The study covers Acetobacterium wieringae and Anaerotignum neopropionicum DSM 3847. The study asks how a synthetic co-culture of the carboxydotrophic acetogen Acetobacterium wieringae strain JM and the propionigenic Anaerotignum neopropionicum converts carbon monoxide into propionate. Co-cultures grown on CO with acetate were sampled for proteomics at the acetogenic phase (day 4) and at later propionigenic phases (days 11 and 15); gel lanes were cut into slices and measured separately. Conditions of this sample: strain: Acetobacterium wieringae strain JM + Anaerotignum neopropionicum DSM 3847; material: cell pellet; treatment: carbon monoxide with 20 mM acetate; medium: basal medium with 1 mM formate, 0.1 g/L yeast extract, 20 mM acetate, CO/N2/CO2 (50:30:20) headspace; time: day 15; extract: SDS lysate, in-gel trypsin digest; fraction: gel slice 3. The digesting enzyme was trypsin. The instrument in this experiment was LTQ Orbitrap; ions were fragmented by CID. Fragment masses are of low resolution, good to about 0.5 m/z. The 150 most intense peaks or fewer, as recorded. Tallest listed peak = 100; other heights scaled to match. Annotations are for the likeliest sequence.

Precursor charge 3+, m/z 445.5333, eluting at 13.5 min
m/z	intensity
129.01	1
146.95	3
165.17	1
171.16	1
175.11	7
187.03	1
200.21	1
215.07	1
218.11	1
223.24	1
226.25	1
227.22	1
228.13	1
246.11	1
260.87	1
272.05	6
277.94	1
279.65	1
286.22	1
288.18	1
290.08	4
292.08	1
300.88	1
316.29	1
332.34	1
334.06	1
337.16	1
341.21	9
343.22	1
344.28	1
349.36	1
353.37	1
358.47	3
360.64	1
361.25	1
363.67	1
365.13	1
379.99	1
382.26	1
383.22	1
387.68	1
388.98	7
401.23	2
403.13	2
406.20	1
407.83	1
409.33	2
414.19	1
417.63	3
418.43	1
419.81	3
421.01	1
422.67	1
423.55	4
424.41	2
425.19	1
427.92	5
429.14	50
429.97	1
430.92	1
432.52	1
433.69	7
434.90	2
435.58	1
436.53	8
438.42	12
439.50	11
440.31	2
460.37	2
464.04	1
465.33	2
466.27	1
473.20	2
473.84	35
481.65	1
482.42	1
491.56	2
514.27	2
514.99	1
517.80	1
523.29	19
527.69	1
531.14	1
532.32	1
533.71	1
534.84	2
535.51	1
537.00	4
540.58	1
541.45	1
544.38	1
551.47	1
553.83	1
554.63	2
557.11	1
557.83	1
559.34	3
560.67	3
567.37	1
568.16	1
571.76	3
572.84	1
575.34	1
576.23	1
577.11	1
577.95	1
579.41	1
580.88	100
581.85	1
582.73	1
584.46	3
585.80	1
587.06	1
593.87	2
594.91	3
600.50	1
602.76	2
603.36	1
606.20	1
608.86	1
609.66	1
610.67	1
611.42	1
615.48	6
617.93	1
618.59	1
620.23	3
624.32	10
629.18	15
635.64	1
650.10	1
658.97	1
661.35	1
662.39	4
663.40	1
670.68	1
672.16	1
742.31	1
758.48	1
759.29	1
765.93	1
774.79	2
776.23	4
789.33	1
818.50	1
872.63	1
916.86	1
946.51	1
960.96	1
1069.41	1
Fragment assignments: y2 at 290.08, y5 at 559.34, y8 2+ at 438.42, y12 2+ at 624.32, b5 at 460.37, b8 at 776.23, b11 2+ at 523.29, b12 2+ at 580.88, y6-NH3 at 629.18, y8-H2O 2+ at 429.14, b12-H2O 2+ at 571.76
Top hit: SDAVSTQSDGPDR
Assignment confidence: very likely
PTMs: none
Calculated mass: 1333.5746 Da
Matched intensity: 47%
Cleavages seen: 5 of 12
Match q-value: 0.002
Organism: Acetobacterium wieringae
Measured neutral mass: 1333.578 Da
Cleavage: one end was not made by the enzyme
Residues the ladder does not order: D2-S5, T6-S8, D9-P11